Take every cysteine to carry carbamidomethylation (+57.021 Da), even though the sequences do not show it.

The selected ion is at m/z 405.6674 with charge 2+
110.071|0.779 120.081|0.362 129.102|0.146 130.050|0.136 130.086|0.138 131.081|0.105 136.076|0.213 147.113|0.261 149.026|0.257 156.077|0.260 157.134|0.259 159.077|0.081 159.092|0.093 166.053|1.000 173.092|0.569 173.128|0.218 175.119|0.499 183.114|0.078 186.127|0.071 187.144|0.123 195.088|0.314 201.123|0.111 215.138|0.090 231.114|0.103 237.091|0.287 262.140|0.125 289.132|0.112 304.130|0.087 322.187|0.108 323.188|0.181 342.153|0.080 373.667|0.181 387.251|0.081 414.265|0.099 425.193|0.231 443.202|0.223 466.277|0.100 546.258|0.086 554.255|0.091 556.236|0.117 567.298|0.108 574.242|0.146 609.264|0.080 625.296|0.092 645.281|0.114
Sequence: HGFTMAM[Oxidation]
Probability: 98%
Other candidates: nothing close
Calculated mass: 809.3200 Da | Bond coverage: 5 of 6 | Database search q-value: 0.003 | Protein match: Cathepsin L2 (CTSV, O60911) | Position in protein: 71-77 | Precursor neutral mass: 809.320 Da | Residues whose order the peaks leave open: H1-G2
What each peak is: 166.053 [y1], 237.091 [y2], 195.088 [b2], 342.153 [b3], 443.202 [b4], 574.242 [b5], 645.281 [b6], 173.092 [y2-CH4SO], 304.130 [y3-CH4SO], 609.264 [y6-CH4SO], 425.193 [b4-H2O], 556.236 [b5-H2O], 373.667 [precursor-CH4SO²⁺], 110.071 [H immonium], 120.081 [F immonium]

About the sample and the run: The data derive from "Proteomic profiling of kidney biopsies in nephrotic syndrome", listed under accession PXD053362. Organism: Homo sapiens. Kidney biopsies from children and adults with idiopathic nephrotic syndrome, classified as minimal change disease or focal segmental glomerulosclerosis across three age groups, were laser-microdissected into glomeruli and tubulointerstitium and analysed by label-free proteomics. The aim was to find proteomic patterns related to histological pattern and age. Sample conditions: material: laser-microdissected kidney biopsy tissue (FFPE); clinical group: idiopathic nephrotic syndrome. Digestion was done with trypsin. Setup: Orbitrap Exploris 480, HCD.